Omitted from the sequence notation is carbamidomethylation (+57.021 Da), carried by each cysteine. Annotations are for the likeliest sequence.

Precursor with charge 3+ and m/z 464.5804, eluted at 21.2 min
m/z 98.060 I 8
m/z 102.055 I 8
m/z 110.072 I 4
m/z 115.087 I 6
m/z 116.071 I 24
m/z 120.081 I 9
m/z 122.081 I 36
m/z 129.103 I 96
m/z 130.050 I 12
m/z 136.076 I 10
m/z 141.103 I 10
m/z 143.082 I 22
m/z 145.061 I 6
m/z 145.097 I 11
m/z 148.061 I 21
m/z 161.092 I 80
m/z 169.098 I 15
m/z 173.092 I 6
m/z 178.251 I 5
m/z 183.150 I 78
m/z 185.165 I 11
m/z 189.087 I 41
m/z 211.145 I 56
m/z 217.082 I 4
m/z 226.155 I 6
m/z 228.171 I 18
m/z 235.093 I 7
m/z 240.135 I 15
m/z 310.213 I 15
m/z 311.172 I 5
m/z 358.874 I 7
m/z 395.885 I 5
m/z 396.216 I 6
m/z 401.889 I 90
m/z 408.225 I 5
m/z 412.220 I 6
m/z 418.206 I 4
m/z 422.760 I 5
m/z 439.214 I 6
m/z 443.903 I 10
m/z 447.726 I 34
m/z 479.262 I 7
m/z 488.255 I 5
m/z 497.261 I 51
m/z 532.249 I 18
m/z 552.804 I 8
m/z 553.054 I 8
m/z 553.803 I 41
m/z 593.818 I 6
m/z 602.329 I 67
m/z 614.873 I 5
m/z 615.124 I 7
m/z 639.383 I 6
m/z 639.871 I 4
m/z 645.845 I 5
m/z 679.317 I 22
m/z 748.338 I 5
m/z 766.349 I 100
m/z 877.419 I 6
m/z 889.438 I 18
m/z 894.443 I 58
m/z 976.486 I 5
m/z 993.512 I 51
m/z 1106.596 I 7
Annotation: y(1)+ (148.061); y(3)+ (418.206); y(4)+ (532.249); y(5)+ (679.317); y(6)+ (766.349); y(7)+ (894.443); y(7)++ (447.726); y(8)+ (993.512); y(8)++ (497.261); y(9)+ (1106.596); y(9)++ (553.803); y(10)++ (602.329); y(10)+++ (401.889); y(11)++ (645.845); b(2)+ (189.087); y(1)-H2O+ (130.050); y(6)-H2O+ (748.338); y(7)-NH3+ (877.419); y(7)-NH3++ (439.214); y(8)-NH3+ (976.486); y(8)-H2O++ (488.255); y(10)-NH3++ (593.818); a(2)+ (161.092); int. PI-CO (183.150); int. PI (211.145); int. VK (228.171); int. PIV (310.213); Imm-E (102.055); Imm-F (120.081)
Possible peptides:
1. TSPIVKSFNRNE (prob. 99%)
Formula: C60H98N18O20
Error: -0.8 ppm
Specificity: one end was not made by the enzyme
Order not fixed by the main ion series: R10-N11

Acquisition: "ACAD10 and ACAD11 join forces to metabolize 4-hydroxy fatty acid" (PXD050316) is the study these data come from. In terms of species, the sample is from Homo sapiens. Sample details: material: cell lysate affinity pull-down; extract: anti-HA pull-down. The protease here was Glu-C. Fragmentation: HCD; instrument: Orbitrap Fusion Lumos.